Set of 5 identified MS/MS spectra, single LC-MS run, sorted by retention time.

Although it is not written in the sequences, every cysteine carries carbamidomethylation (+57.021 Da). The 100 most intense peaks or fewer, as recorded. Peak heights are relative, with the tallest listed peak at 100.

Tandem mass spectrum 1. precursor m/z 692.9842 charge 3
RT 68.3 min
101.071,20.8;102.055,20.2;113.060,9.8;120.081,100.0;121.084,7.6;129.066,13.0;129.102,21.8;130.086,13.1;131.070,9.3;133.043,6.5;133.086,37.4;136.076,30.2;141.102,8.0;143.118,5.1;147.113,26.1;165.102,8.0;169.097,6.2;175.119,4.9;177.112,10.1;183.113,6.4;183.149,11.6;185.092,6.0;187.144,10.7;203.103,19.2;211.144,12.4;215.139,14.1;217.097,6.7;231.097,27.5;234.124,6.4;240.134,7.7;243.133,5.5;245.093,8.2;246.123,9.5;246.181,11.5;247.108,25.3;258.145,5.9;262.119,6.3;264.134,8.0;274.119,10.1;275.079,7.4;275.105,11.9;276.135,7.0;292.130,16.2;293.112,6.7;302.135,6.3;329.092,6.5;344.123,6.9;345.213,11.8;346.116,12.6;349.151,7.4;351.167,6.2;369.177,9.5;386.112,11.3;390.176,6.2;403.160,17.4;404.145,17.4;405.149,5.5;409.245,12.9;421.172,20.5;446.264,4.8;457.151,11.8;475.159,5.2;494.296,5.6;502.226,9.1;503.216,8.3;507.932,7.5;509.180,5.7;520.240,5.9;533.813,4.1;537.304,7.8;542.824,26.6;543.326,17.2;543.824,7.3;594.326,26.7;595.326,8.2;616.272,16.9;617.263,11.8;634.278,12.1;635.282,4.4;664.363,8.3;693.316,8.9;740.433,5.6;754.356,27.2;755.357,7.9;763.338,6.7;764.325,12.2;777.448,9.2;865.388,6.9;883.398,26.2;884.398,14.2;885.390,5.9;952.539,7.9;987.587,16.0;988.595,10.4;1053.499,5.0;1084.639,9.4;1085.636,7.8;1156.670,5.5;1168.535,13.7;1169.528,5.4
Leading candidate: QYEVNFQN[Deamidated]GIECGGAYVK
Confidence: confident
PTMs: deamidation on N8; Calculated monoisotopic mass: 2075.9259 Da; Protein match: Calnexin (CANX, P27824); Protein positions: 149-166
Fragment annotation: 101.07 is a1 | 102.06 is immonium E | 120.08 is immonium F | 121.08 is immonium F 13C | 129.07 is int. GA | 129.10 is y1-H2O | 130.09 is y1-NH3 | 133.04 is immonium C(cam) | 136.08 is immonium Y | 147.11 is y1 | 215.14 is int. IE-CO | 234.12 is int. NF-CO | 243.13 is int. IE | 246.18 is y2 | 262.12 is int. NF | 264.13 is a2 | 274.12 is b2-H2O | 275.08 is int. CGG | 275.11 is b2-NH3 | 276.14 is int. FQ | 292.13 is b2 | 293.11 is int. YE | 346.12 is int. CGGA | 349.15 is int. GGAY | 390.18 is int. NFQ | 403.16 is b3-H2O | 404.15 is b3-NH3 | 405.15 is b3-NH3 13C | 409.25 is y3 | 421.17 is b3 | 502.23 is b4-H2O | 503.22 is b4-NH3 | 520.24 is b4 | 537.30 is y5 | 594.33 is y6 | 595.33 is y6 13C | 616.27 is b5-H2O | 617.26 is b5-NH3 | 634.28 is b5 | 635.28 is b5 13C | 754.36 is y7 | 755.36 is y7 13C | 763.34 is b6-H2O | 764.33 is b6-NH3 | 865.39 is y8-H2O | 883.40 is y8 | 884.40 is y8 13C | 1053.50 is y10 | 1168.54 is y11

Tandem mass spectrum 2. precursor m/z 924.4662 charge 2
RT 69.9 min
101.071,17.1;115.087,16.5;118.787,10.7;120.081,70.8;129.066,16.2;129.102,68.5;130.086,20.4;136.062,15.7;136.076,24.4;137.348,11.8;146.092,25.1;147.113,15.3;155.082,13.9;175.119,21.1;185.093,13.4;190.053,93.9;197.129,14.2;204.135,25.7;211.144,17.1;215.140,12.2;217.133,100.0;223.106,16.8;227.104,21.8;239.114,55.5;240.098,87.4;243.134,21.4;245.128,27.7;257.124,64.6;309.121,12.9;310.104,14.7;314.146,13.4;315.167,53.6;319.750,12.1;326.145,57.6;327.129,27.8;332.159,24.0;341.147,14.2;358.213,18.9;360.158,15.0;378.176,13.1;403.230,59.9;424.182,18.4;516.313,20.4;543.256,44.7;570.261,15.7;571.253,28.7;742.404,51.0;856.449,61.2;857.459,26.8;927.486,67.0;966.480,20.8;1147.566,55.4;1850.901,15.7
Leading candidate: QQSPFLGYAGGPELAQGK
Confidence: confident
PTMs: none; Calculated monoisotopic mass: 1846.9214 Da; Protein match: Long-chain fatty acid transport protein 3 (SLC27A3, Q5K4L6); Protein positions: 494-511
Fragment annotation: 101.07 is a1 | 120.08 is immonium F | 129.07 is int. AG | 129.10 is y1-H2O | 130.09 is y1-NH3 | 136.08 is immonium Y | 147.11 is y1 | 155.08 is int. GP | 185.09 is int. SP | 204.14 is y2 | 215.14 is int. EL-CO | 217.13 is int. PF-CO | 227.10 is int. PE | 239.11 is b2-H2O | 240.10 is b2-NH3 | 243.13 is int. EL | 245.13 is int. PF | 257.12 is b2 | 315.17 is y3-NH3 | 326.15 is b3-H2O | 327.13 is b3-NH3 | 332.16 is int. SPF | 341.15 is int. GGPE | 358.21 is int. PFL | 403.23 is y4 | 424.18 is b4-NH3 | 516.31 is y5 | 570.26 is b5-H2O | 571.25 is b5-NH3 | 742.40 is y7 | 856.45 is y9 | 857.46 is y9 13C | 927.49 is y10 | 1147.57 is y12

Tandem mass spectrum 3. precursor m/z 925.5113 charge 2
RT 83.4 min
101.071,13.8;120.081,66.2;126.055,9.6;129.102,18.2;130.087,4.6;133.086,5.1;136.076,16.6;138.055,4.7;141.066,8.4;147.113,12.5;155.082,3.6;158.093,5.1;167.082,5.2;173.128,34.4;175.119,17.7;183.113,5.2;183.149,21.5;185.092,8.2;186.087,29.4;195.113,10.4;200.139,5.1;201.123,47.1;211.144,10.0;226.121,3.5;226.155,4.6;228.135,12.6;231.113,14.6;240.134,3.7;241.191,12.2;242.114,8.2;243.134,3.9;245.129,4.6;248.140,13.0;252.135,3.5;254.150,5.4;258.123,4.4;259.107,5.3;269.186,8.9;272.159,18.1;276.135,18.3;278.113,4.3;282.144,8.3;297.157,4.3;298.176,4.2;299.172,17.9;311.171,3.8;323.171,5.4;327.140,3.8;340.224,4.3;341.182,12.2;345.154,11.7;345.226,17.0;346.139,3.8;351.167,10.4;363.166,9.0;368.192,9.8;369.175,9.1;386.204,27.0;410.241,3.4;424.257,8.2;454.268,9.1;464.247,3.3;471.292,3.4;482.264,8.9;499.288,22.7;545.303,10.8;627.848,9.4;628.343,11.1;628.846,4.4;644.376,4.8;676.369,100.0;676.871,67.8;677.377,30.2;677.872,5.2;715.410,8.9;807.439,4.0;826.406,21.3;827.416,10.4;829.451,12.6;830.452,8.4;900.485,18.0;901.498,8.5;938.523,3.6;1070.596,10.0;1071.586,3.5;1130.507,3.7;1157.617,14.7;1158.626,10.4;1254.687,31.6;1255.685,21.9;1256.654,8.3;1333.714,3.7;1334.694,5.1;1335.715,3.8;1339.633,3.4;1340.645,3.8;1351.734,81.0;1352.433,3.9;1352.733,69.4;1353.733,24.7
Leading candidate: SLANLPPSGLANAVAEGIR
Confidence: confident
PTMs: none; Calculated monoisotopic mass: 1849.0058 Da; Protein match: Hepatitis A virus cellular receptor 2 (HAVCR2, Q8TDQ0); Protein positions: 241-259
Fragment annotation: 158.09 is y1-NH3 | 167.08 is int. PS-H2O | 173.13 is a2 | 175.12 is y1 | 183.11 is b2-H2O | 183.15 is int. LP-CO | 185.09 is int. PS | 186.09 is int. AN | 195.11 is int. PP | 200.14 is int. NL-CO | 201.12 is b2 | 211.14 is int. LP | 228.14 is int. NL | 242.11 is int. PSG | 254.15 is b3-H2O | 272.16 is b3 | 282.14 is int. PPS | 299.17 is int. LAN | 345.23 is y3 | 368.19 is b4-H2O | 369.18 is b4-NH3 | 386.20 is b4 | 471.29 is a5 | 482.26 is b5-NH3 | 499.29 is b5 | 545.30 is y5 | 627.85 is y13++ | 644.38 is y6 | 676.37 is y14++ | 676.87 is y14++ 13C | 677.38 is y14++ 13C2 | 715.41 is y7 | 829.45 is y8 | 830.45 is y8 13C | 900.49 is y9 | 1070.60 is y11 | 1157.62 is y12 | 1158.63 is y12 13C | 1254.69 is y13 | 1255.69 is y13 13C | 1333.71 is y14-H2O | 1334.69 is y14-NH3 | 1351.73 is y14 | 1352.73 is y14 13C | 1353.73 is y14 13C2

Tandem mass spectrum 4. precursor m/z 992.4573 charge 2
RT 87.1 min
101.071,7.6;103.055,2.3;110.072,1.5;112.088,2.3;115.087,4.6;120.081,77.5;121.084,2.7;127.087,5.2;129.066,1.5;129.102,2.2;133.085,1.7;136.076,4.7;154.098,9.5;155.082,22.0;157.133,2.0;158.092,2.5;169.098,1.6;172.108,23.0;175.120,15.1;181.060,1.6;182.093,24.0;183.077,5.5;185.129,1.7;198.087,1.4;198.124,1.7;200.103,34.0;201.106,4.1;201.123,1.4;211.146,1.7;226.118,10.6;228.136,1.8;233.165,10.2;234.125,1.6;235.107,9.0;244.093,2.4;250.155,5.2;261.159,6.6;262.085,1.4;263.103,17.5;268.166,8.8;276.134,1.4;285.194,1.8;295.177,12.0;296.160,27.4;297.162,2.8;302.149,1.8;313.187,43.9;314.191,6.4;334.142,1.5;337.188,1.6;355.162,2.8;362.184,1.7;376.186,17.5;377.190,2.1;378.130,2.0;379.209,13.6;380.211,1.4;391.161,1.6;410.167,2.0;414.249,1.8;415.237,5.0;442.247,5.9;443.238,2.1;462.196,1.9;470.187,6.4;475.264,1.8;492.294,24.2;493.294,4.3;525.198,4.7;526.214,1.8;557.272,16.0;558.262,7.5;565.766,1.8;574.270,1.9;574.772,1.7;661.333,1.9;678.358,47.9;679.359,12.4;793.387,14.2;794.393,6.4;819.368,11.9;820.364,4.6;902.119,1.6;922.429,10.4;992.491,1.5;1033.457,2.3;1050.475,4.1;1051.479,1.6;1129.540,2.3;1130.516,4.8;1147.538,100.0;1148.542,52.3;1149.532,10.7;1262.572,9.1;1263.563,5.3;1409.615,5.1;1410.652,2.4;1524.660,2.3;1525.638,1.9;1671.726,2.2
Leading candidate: QALFDFDPQEDGELGFR
Confidence: confident
PTMs: none; Calculated monoisotopic mass: 1982.9010 Da; Protein match: Growth factor receptor-bound protein 2 (GRB2, P62993); Protein positions: 162-178
Fragment annotation: 101.07 is a1 | 112.09 is immonium R-NH3 | 120.08 is immonium F | 121.08 is immonium F 13C | 157.13 is int. AL-CO | 158.09 is y1-NH3 | 172.11 is a2 | 175.12 is y1 | 182.09 is b2-H2O | 183.08 is b2-NH3 | 185.13 is int. AL | 198.12 is int. PQ-CO | 200.10 is b2 | 201.11 is b2 13C | 226.12 is int. PQ | 233.17 is int. LF-CO | 235.11 is int. FD-CO | 261.16 is int. LF | 263.10 is int. FD | 285.19 is a3 | 295.18 is b3-H2O | 296.16 is b3-NH3 | 297.16 is b3-NH3 13C | 313.19 is b3 | 314.19 is b3 13C | 355.16 is int. PQE | 362.18 is y3-NH3 | 376.19 is int. LFD | 377.19 is int. LFD 13C | 378.13 is int. DFD | 379.21 is y3 | 380.21 is y3 13C | 442.25 is b4-H2O | 470.19 is int. DPQE | 475.26 is y4-NH3 | 492.29 is y4 | 493.29 is y4 13C | 525.20 is int. FDFD | 557.27 is b5-H2O | 558.26 is b5-NH3 | 565.77 is y10-NH3++ | 574.27 is y10++ | 574.77 is y10++ 13C | 661.33 is y6-NH3 | 678.36 is y6 | 679.36 is y6 13C | 793.39 is y7 | 794.39 is y7 13C | 819.37 is b7-H2O | 820.36 is b7-H2O 13C | 922.43 is y8 | 1033.46 is y9-NH3 | 1050.48 is y9 | 1051.48 is y9 13C | 1129.54 is y10-H2O | 1130.52 is y10-NH3 | 1147.54 is y10 | 1148.54 is y10 13C | 1262.57 is y11 | 1524.66 is y13 | 1671.73 is y14

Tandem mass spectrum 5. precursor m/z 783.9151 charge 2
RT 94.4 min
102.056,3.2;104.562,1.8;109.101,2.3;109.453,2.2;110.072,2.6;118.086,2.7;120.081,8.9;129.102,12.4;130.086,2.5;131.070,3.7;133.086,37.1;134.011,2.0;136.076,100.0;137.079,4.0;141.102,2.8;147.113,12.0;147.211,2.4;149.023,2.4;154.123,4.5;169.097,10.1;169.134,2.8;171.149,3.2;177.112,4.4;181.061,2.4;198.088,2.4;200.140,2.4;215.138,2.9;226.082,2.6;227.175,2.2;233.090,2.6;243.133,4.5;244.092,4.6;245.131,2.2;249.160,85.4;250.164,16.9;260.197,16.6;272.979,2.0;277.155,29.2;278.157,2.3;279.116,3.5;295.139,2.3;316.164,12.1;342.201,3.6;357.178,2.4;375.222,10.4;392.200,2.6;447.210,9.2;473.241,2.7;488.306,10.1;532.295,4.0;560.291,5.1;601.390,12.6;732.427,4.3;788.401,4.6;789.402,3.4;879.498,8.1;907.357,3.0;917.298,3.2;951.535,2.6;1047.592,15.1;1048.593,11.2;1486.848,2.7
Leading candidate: YLENPAFMLLDLK
Confidence: confident
PTMs: none; Calculated monoisotopic mass: 1565.8164 Da; Protein match: Lipoamide acyltransferase component of branched-chain alpha-keto acid dehydrogenase complex, mitochondrial (DBT, P11182); Protein positions: 470-482
Fragment annotation: 102.06 is immonium E | 120.08 is immonium F | 129.10 is y1-H2O | 130.09 is y1-NH3 | 136.08 is immonium Y | 137.08 is immonium Y 13C | 141.10 is int. PA-CO | 147.11 is y1 | 169.10 is int. PA | 215.14 is int. LE-CO | 226.08 is int. EN-H2O | 227.18 is int. LL | 243.13 is int. LE | 244.09 is int. EN | 245.13 is int. ML | 249.16 is a2 | 250.16 is a2 13C | 260.20 is y2 | 277.16 is b2 | 278.16 is b2 13C | 279.12 is int. FM | 316.16 is int. PAF | 342.20 is int. LLD | 357.18 is int. LEN | 375.22 is y3 | 392.20 is int. FML | 473.24 is int. MLLD | 488.31 is y4 | 560.29 is int. PAFML | 601.39 is y5 | 732.43 is y6 | 879.50 is y7 | 1047.59 is y9 | 1048.59 is y9 13C

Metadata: Source species: Homo sapiens. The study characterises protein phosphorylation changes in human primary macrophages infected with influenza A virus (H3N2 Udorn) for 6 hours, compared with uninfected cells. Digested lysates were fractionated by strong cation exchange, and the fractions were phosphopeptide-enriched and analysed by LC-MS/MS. Sample conditions: material: primary macrophages; treatment: uninfected; time: 6 h; extract: phosphopeptide enrichment (iron affinity); method: Q Exactive positive DDA top10 HCD, 110 min gradient. The peptide ions were fragmented by HCD.